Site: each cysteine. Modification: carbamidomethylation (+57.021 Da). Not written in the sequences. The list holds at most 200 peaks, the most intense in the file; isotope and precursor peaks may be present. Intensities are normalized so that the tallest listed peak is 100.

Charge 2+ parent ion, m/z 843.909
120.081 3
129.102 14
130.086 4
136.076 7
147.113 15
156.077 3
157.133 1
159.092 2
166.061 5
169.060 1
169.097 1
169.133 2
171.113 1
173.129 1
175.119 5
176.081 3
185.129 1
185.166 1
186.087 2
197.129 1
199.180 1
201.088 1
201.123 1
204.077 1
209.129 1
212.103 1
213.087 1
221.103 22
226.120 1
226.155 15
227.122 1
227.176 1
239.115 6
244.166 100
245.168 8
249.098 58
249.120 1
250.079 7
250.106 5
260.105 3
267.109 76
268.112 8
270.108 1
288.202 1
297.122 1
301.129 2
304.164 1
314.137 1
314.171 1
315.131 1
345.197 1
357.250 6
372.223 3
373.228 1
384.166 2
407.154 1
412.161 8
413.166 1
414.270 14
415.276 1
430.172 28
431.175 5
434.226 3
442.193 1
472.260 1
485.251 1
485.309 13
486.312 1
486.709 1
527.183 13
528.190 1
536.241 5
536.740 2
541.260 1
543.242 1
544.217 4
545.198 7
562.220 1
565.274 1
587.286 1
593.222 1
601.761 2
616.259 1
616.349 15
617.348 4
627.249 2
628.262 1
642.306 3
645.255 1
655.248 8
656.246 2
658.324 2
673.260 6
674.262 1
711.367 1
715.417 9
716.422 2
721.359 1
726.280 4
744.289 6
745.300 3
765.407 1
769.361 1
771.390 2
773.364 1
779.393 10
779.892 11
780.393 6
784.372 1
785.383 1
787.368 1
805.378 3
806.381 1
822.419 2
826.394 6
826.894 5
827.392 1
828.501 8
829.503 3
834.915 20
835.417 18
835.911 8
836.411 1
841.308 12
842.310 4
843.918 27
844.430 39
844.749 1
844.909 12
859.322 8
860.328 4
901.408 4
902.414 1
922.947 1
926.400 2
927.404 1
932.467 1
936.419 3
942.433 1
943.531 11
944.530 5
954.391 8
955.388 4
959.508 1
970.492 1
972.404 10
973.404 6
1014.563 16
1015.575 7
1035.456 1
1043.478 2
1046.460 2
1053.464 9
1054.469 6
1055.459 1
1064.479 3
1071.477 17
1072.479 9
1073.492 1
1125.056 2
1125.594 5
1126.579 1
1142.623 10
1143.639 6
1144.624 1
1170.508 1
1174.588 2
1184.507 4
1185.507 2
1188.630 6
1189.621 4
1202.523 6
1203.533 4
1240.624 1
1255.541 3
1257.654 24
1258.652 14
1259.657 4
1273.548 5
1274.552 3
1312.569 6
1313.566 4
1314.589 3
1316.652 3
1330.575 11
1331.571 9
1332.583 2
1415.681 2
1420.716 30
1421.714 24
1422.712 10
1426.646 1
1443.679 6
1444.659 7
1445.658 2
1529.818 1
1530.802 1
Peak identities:
147.113,y1
244.166,y2
357.250,y3
414.270,y4
485.309,y5
616.349,y6
715.417,y7
828.501,y8
943.531,y9
1014.563,y10
1142.623,y11
1257.654,y12
1420.716,y13
779.393,y14++
267.109,b2
430.172,b3
545.198,b4
673.260,b5
744.289,b6
859.322,b7
972.404,b8
486.709,b8++
1071.477,b9
536.241,b9++
1202.523,b10
601.761,b10++
1273.548,b11
1330.575,b12
129.102,y1-H2O
130.086,y1-NH3
226.155,y2-H2O
1125.594,y11-NH3
1240.624,y12-NH3
249.098,b2-H2O
412.161,b3-H2O
527.183,b4-H2O
655.248,b5-H2O
726.280,b6-H2O
841.308,b7-H2O
954.391,b8-H2O
1053.464,b9-H2O
1184.507,b10-H2O
1255.541,b11-H2O
1312.569,b12-H2O
1426.646,b13-NH3
239.115,a2
1043.478,a9
834.915,precursor-H2O++
171.113,int. GL
260.105,int. MAG
301.129,int. HY
315.131,int. DQA
407.154,int. YDQ
544.217,int. HYDQ
136.076,imm. Y
245.168,y2 isotope
268.112,b2 isotope
413.166,b3-H2O isotope
415.276,y4 isotope
431.175,b3 isotope
486.312,y5 isotope
528.190,b4-H2O isotope
536.740,b9++ isotope
617.348,y6 isotope
656.246,b5-H2O isotope
674.262,b5 isotope
716.422,y7 isotope
779.892,y14++ isotope
780.393,y14++ 2nd isotope
829.503,y8 isotope
835.417,precursor-H2O++ isotope
842.310,b7-H2O isotope
860.328,b7 isotope
944.530,y9 isotope
955.388,b8-H2O isotope
973.404,b8 isotope
1015.575,y10 isotope
1054.469,b9-H2O isotope
1072.479,b9 isotope
1073.492,b9 2nd isotope
1185.507,b10-H2O isotope
1203.533,b10 isotope
1258.652,y12 isotope
1259.657,y12 2nd isotope
1274.552,b11 isotope
1313.566,b12-H2O isotope
1331.571,b12 isotope
1332.583,b12 2nd isotope
1421.714,y13 isotope
1422.712,y13 2nd isotope
Putative peptide: EHYDQADLVMAGLPK
Chance of being right: 99%
Monoisotopic mass: 1685.8083 Da | Measured neutral mass: 1685.803 Da

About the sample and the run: The sample was taken from Methylocystis hydrogenophila. Recorded for this sample: strain: SC2; material: cells. Proteolysis: trypsin. Instrument used: Q Exactive.